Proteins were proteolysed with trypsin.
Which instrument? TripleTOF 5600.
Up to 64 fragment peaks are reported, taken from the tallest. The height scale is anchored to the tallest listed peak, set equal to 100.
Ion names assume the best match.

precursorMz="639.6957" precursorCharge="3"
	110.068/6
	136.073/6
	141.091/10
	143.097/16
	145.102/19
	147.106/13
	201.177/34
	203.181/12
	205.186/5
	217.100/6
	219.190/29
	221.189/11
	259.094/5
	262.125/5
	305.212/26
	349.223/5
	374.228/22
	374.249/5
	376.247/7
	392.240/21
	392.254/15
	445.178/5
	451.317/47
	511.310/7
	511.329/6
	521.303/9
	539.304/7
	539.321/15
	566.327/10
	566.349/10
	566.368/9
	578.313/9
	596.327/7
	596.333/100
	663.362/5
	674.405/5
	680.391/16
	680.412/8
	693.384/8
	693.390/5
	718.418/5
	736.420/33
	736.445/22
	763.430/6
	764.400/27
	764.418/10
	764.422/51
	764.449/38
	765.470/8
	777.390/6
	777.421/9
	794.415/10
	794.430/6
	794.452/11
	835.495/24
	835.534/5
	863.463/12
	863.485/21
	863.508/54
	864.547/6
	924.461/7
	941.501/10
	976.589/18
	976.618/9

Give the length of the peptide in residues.
Its length is 12 residues.

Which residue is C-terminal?
Residue: lysine (K).

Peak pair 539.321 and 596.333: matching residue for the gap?
For a gap of 57.012, the match is glycine (G), with residue mass 57.021.

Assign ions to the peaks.
451.317 y1 +K(itraq8); 566.349 y2 +D; 680.391 y3 +N; 794.430 y4 +N; 941.501 y5 +F; 763.430 y11++; 392.240 b1 +(itraq8)-S; 539.321 b2 +F; 596.333 b3 +G; 693.384 b4 +P; 764.422 b5 +A; 863.485 b6 +V; 976.589 b7 +I; 663.362 y3-NH3; 777.390 y4-NH3; 924.461 y5-NH3; 521.303 b2-H2O; 578.313 b3-H2O; 511.310 a2; 835.495 a6; 305.212 cleaved tag

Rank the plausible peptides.
1. (itraq8)-SFGPAVIFNNDK(itraq8) (0.99)

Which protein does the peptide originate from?
Aquaporin (Ahy_B08g094080, A0A444Y824), residues 236 to 247.

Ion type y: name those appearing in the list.
y1, y2, y3, y4, y5 and y11.

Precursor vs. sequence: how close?
The error is +1.8 ppm, given a calculated m/z of 639.6945.

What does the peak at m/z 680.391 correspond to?
At m/z 680.391 the ion is y3, which denotes the last 3 residues (NDK), charge 1+.